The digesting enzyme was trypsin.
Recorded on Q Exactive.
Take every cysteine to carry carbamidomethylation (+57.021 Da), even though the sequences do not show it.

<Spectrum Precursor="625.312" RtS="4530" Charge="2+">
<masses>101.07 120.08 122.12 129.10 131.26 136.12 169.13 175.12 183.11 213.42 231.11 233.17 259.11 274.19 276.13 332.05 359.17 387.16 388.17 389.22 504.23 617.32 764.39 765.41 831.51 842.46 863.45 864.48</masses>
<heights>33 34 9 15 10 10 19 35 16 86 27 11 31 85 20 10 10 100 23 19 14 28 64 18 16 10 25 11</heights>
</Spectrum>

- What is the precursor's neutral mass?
  1248.609 Da, calculated as (m/z − 1.00728) × 2.

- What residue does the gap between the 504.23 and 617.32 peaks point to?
  gap=113.09; residue=leucine or isoleucine (L/I); residue mass=113.08

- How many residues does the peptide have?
  Number of residues: 10.

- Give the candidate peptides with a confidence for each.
  (-17.03)-QFQVFLDDVR
Match confidence: 99%

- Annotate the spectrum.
  101.07 -> Imm-Q, 120.08 -> Imm-F, 175.12 -> y1, 231.11 -> a2, 259.11 -> b2, 274.19 -> y2, 276.13 -> FQ internal, 359.17 -> a3, 387.16 -> b3, 389.22 -> y3, 504.23 -> y4, 617.32 -> y5, 764.39 -> y6, 863.45 -> y7